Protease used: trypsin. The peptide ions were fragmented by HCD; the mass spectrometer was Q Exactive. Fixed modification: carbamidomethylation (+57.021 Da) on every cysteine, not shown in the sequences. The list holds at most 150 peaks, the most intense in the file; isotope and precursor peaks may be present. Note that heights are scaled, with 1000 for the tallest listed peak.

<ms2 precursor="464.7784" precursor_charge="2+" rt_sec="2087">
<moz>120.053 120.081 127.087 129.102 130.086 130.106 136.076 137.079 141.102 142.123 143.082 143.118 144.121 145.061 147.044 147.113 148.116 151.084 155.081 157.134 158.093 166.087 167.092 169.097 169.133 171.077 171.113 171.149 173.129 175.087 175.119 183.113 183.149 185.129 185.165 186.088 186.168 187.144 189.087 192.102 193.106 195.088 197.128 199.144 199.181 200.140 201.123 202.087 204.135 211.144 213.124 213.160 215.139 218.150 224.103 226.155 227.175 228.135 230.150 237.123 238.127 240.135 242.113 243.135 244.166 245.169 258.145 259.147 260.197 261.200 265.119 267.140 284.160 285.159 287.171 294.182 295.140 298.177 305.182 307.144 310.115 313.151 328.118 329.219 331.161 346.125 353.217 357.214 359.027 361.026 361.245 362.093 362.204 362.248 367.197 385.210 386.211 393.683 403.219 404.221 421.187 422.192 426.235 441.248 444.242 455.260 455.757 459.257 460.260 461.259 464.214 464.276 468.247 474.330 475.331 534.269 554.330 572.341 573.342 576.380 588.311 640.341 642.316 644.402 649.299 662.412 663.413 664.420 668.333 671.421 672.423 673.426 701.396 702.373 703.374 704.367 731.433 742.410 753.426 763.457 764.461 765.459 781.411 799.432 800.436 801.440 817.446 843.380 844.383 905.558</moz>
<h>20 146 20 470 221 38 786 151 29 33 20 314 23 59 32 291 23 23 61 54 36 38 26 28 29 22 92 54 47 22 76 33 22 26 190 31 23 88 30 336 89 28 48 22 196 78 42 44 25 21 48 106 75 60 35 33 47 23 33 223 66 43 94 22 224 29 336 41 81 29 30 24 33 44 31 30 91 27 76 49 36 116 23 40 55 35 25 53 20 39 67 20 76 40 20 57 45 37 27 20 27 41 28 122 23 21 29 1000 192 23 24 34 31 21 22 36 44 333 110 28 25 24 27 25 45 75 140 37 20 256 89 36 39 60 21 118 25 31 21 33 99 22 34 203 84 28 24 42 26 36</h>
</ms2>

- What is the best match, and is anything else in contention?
  SGIVLPGSAK 99%

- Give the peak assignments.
  129.102 -> y1-H2O, 130.086 -> y1-NH3, 130.106 -> y1-H2O M+1, 145.061 -> b2, 147.113 -> y1, 148.116 -> y1 M+1, 200.140 -> y2-H2O, 201.123 -> y2-NH3, 218.150 -> y2, 224.103 -> int PGS-H2O, 230.150 -> a3, 240.135 -> b3-H2O, 242.113 -> int PGS, 258.145 -> b3, 259.147 -> b3 M+1, 287.171 -> y3-H2O, 305.182 -> y3, 313.151 -> int PGSA, 329.219 -> a4, 357.214 -> b4, 362.204 -> y4, 441.248 -> y5-H2O, 459.257 -> y5, 460.260 -> y5 M+1, 461.259 -> y5 M+2, 554.330 -> y6-H2O, 572.341 -> y6, 573.342 -> y6 M+1
Probably mixed in: YTSTLTLK (2+), giving 260.197 -> y2, 265.119 -> b2, 361.245 -> y3, 474.330 -> y4, 662.412 -> y6, 763.457 -> y7